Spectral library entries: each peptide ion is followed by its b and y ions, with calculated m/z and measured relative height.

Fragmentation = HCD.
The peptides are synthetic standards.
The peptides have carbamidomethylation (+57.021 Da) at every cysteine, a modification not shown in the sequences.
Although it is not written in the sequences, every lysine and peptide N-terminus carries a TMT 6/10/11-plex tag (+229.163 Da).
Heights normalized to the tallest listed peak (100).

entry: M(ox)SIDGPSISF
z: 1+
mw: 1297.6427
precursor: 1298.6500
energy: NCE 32
mz: [253.1183,377.2056,464.2376,550.2871,577.3217,607.3086,692.3486,722.3356,749.3701,835.4196,846.4229,922.4517,933.4549,1046.5389,1133.5710]
RelativeIntensity: [2,20,27,8,24,4,100,2,29,1,4,7,26,19,14]
assignment: ["y2","b1","b2","y5","b3","y6","b4","y7","b5","y8","b6","y9","b7","b8","b9"]

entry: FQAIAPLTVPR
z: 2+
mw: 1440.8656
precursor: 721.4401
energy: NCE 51
mz: [175.1190,272.1717,371.2401,377.2386,472.2878,505.2972,576.3343,585.3719,682.4246,689.4184,753.4617,760.4555,937.5829]
RelativeIntensity: [42,37,5,54,4,96,100,1,5,42,3,25,1]
assignment: ["y1","y2","y3","b1","y4","b2","b3","y5","y6","b4","y7","b5","y9"]

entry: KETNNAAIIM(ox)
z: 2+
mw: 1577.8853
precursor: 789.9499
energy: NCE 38
mz: [166.0532,279.1373,523.3057,558.8243,587.4281,594.3429,650.8849,707.4269,817.5184,931.5613,1045.6042,1116.6414,1187.6785,1300.7626]
RelativeIntensity: [31,19,56,92,9,100,12,1,1,3,6,9,10,2]
assignment: ["y1","y2","b5++","b6++","b1","b7++","b8++","b9++","b3","b4","b5","b6","b7","b8"]

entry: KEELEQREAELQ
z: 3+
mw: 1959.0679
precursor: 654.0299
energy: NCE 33
mz: [147.0764,260.1605,294.2177,358.7390,423.2603,479.8023,544.3236,587.4281,608.3529,686.4034,745.3839,750.9247,786.4433,850.9646,873.4424,907.5067,1002.4850,1115.5691,1244.6117,1373.6543]
RelativeIntensity: [100,40,17,45,69,22,69,3,14,3,3,5,7,62,14,36,5,9,5,2]
assignment: ["y1","y2","b1++","b2++","b3++","b4++","b5++","b1","b6++","b7++","y6","b8++","b9++","b10++","y7","b11++","y8","y9","y10","y11"]

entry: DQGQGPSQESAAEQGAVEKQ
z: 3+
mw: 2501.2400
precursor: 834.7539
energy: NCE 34
mz: [147.0764,345.1971,473.2557,504.3343,530.2772,630.3433,633.3769,658.3358,715.3572,732.4453,802.4099,803.4824,812.4100,860.5039,899.4420,988.5625,1027.5006,1117.6051,1156.5432,1188.6422,1243.5752,1259.6793,1314.6123,1385.6494,1514.6920]
RelativeIntensity: [13,28,18,57,15,18,75,100,90,54,3,29,9,78,31,22,22,16,22,13,13,4,13,10,7]
assignment: ["y1","b1","b2","y2","b3","y10++","y3","b4","b5","y4","y13++","y5","b6","y6","b7","y7","b8","y8","b9","y9","b10","y10","b11","b12","b13"]

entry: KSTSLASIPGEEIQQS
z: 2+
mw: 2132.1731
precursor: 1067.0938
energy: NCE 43
mz: [106.0499,234.1084,362.1670,587.4281,623.8922,674.4601,700.9293,765.4506,775.5078,862.5399,887.4105,975.6239,1046.6610,1133.6930,1246.7771,1400.8513]
RelativeIntensity: [11,11,5,82,16,24,2,2,26,60,2,71,94,100,21,2]
assignment: ["y1","y2","y3","b1","b8++","b2","b10++","b11++","b3","b4","y8","b5","b6","b7","b8","b10"]